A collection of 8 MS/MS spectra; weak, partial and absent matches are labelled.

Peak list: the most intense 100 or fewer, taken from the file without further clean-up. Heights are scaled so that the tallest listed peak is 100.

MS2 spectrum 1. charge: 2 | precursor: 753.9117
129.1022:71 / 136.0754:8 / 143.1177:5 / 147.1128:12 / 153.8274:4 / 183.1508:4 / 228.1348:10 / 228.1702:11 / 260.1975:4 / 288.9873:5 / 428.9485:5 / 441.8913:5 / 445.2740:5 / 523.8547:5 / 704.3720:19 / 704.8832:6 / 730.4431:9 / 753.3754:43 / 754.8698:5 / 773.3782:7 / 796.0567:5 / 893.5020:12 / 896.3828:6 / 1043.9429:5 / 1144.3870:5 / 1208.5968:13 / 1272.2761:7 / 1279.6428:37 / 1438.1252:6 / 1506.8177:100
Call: VKAE(cam)EYVSVLGQK (35%); else VKAEE(cam)YVSVLGQK (35%); else something else (30%)
These differ only in where the modification sits.
Fragment ions for the first candidate: 147.1128 y1; 445.2740 y4; 730.4431 y7; 893.5020 y8; 1208.5968 y10; 1279.6428 y11; 704.3720 y12^2; 228.1702 b2; 129.1022 y1-H2O; 136.0754 imm Y

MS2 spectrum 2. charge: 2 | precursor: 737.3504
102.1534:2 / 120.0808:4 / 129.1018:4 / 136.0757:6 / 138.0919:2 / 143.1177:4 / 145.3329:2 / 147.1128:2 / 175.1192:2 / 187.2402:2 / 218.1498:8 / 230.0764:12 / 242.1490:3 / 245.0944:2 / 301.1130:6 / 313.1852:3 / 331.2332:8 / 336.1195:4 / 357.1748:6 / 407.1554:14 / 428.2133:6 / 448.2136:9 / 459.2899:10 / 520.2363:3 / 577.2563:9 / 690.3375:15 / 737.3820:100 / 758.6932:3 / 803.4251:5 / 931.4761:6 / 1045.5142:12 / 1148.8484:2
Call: DNAQNQLLESE(cam)R (70%); else something else (30%)
Fragment ions: 175.1192 y1; 448.2136 y3; 577.2563 y4; 690.3375 y5; 803.4251 y6; 931.4761 y7; 1045.5142 y8; 230.0764 b2; 301.1130 b3; 242.1490 internal-QL

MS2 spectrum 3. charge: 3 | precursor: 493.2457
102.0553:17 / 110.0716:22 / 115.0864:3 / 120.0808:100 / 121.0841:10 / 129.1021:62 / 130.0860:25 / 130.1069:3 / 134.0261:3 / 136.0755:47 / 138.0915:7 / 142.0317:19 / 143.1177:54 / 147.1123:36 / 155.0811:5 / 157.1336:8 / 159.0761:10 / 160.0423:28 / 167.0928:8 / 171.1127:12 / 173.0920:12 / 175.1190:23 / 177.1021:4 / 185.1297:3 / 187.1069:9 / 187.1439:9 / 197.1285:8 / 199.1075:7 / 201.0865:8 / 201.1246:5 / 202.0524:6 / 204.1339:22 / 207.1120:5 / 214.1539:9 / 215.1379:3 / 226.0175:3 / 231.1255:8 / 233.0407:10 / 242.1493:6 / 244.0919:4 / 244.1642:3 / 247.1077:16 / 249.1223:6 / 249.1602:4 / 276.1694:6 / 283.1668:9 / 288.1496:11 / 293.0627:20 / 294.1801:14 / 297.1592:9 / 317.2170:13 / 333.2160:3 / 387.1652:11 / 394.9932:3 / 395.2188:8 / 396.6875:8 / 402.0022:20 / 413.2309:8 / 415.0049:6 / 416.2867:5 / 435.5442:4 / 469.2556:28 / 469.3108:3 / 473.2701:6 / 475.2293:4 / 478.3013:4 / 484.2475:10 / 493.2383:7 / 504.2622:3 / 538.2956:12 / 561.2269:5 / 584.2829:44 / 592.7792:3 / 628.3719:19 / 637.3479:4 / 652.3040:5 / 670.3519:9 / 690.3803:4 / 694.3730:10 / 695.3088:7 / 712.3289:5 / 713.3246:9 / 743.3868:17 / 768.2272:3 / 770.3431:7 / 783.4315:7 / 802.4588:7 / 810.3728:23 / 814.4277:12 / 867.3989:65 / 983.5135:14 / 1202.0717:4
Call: FKHPTPE(cam)DFFR (60%); else something else (40%)
Fragment ions: 175.1190 y1; 469.2556 y3; 584.2829 y4; 770.3431 y5; 867.3989 y6; 276.1694 b2; 413.2309 b3; 652.3040 b10^2; 592.7792 y9-H2O^2; 395.2188 b3-H2O; 297.1592 b5-H2O^2; 690.3803 b6-H2O; 110.0716 imm H; 120.0808 imm F; 121.0841 imm F M+1

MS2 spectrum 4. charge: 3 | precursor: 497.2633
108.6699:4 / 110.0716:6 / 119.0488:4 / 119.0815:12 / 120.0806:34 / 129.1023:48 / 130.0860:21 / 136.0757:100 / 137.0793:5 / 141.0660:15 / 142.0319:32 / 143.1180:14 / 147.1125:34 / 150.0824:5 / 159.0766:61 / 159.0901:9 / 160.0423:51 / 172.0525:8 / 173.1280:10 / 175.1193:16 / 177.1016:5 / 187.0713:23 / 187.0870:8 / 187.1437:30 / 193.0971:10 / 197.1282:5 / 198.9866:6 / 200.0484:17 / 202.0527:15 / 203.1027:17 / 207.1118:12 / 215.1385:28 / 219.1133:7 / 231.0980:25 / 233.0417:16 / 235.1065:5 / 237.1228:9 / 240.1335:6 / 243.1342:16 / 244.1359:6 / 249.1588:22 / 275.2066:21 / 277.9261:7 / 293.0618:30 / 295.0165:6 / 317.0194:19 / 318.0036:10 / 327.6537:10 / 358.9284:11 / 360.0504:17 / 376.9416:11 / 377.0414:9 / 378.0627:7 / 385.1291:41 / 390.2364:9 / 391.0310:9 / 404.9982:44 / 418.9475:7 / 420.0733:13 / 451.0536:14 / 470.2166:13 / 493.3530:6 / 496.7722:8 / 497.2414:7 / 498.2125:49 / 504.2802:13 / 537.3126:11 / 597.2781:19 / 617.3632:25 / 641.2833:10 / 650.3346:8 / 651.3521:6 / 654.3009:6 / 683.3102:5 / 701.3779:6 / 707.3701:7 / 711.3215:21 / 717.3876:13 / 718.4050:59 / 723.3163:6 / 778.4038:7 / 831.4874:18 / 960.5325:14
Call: DATEIEITLNN(deam)KK (95%); else DATEIEITLN(deam)NKK (5%)
These differ only in where the modification sits.
Modified residues: deamidation on N11
Calculated monoisotopic mass: 1488.7672 Da
Order not shown by the fragments: D1-A2, T3-E4
Fragment ions for the first candidate: 147.1125 y1; 275.2066 y2; 390.2364 y3; 504.2802 y4; 617.3632 y5; 718.4050 y6; 831.4874 y7; 960.5325 y8; 537.3126 y9^2; 187.0713 b2; 129.1023 y1-H2O; 130.0860 y1-NH3; 701.3779 y6-NH3; 641.2833 b6-H2O; 159.0766 a2

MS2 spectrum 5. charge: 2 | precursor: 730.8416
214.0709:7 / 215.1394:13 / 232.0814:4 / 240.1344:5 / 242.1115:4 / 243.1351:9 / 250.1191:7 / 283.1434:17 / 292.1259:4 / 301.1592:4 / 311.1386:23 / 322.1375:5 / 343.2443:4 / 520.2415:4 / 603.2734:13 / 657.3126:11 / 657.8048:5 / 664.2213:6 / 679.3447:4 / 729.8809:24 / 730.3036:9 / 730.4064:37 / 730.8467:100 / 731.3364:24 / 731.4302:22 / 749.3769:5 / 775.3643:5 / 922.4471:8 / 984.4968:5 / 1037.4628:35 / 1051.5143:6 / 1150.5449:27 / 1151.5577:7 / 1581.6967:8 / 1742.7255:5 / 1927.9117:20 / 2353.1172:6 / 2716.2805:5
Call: FYIDFE(cam)NKDGR (35%); else FYIDFENKD(cam)GR (30%); else FYIDFENK(cam)DGR (5%); else something else (30%)
These differ only in where the modification sits.
Fragment ions for the first candidate: 775.3643 y6; 922.4471 y7; 1037.4628 y8; 1150.5449 y9; 657.3126 y10^2; 311.1386 b2; 283.1434 a2; 730.8467 precursor^2; 1151.5577 y9 M+1

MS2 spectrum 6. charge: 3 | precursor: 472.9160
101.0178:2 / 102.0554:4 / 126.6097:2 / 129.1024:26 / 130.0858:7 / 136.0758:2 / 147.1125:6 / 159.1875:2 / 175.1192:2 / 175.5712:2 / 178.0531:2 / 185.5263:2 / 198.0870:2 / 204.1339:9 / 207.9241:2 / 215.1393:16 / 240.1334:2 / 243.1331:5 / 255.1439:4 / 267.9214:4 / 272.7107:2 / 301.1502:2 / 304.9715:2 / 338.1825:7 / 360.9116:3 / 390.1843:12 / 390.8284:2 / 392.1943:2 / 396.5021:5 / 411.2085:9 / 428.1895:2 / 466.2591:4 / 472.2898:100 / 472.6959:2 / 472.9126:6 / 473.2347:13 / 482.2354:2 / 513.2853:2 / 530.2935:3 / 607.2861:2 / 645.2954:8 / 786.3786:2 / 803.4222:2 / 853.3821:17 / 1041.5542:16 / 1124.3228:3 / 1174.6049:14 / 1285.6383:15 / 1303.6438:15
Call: LEDQKD(cam)ENIKK (35%); else LEDQKDE(cam)NIKK (30%); else LEDQKDENIK(cam)K (5%); else something else (30%)
These differ only in where the modification sits.
Fragment ions for the first candidate: 147.1125 y1; 803.4222 y6; 466.2591 y7^2; 530.2935 y8^2; 1174.6049 y9; 1303.6438 y10; 243.1331 b2; 129.1024 y1-H2O; 130.0858 y1-NH3; 1285.6383 y10-H2O; 215.1393 a2; 472.9126 precursor^3; 301.1502 internal-KD(cam); 102.0554 imm E

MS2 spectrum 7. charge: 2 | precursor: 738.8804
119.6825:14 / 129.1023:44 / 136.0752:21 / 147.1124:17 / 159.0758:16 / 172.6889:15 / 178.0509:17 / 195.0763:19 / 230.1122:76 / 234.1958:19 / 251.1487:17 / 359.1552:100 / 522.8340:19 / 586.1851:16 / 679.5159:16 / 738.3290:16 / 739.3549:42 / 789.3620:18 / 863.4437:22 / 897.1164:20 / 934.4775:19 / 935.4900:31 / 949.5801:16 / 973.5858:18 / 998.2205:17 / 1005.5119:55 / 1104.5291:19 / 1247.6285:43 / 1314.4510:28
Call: TQEIAATS(fo)STVNVK (10%); else TQEIAATSS(fo)TVNVK (10%); else TQEIAATSST(fo)VNVK (5%); else TQEIAAT(fo)SSTVNVK (5%); else something else (70%)
These differ only in where the modification sits.
Fragment ions for the first candidate: 147.1124 y1; 863.4437 y8; 934.4775 y9; 1005.5119 y10; 1247.6285 y12; 230.1122 b2; 359.1552 b3; 129.1023 y1-H2O

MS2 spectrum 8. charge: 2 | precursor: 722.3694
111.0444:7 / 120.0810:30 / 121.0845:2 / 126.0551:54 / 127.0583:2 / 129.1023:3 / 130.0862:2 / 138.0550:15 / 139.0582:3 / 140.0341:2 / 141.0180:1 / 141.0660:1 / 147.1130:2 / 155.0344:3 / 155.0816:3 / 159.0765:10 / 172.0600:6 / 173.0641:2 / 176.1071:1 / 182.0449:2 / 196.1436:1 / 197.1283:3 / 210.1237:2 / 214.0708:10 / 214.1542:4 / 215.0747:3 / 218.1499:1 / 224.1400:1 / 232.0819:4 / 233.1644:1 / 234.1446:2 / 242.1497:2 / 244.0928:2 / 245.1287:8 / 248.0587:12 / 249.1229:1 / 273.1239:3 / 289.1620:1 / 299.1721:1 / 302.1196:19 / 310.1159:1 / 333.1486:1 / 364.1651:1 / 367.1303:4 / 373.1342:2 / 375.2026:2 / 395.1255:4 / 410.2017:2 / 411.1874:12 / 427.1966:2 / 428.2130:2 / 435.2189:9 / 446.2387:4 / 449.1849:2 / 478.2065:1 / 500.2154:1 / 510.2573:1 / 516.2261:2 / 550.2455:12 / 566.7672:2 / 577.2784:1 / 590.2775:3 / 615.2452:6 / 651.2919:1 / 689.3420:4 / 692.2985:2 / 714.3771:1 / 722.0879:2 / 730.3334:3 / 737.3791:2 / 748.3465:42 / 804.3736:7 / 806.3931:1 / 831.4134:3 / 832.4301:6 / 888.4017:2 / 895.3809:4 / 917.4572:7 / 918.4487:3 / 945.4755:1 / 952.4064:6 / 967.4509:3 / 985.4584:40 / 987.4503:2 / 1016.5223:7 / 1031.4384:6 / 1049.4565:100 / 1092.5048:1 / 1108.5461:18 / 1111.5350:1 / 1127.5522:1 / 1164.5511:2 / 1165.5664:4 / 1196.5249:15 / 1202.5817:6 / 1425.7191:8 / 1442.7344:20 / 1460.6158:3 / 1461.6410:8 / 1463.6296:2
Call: QLE(cam)VLDVNEEAK (40%); else something else (60%)
Fragment ions: 147.1130 y1; 218.1499 y2; 590.2775 y5; 689.3420 y6; 804.3736 y7; 917.4572 y8; 1016.5223 y9; 1202.5817 y10; 242.1497 b2; 428.2130 b3; 129.1023 y1-H2O; 130.0862 y1-NH3; 224.1400 b2-H2O; 410.2017 b3-H2O; 411.1874 b3-NH3; 510.2573 b4-NH3; 737.3791 b6-H2O; 214.1542 a2

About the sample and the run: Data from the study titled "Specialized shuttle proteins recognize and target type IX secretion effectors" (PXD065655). This sample is of Flavobacterium johnsoniae origin. Proteins were proteolysed with trypsin. The instrument was Q Exactive Plus. Processing: isotope clusters collapsed and converted to charge 1; other peaks left as measured.